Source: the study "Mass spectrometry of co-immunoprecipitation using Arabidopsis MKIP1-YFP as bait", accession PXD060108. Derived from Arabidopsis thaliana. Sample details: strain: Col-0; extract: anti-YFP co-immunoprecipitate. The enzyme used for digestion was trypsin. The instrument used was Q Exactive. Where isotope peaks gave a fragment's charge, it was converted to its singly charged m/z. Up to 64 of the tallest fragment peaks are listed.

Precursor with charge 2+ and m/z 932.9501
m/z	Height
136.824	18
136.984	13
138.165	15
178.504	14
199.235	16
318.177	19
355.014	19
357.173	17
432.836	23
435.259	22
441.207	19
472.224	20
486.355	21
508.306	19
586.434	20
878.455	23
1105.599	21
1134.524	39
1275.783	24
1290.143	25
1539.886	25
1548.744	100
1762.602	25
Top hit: TSQPFGLTSGEEAELGGGK (prob. 0.60)
Precursor neutral mass: 1863.886 Da
Annotated peaks: {"y(4)": 318.177, "y(12)": 1134.524, "y(16)": 1548.744}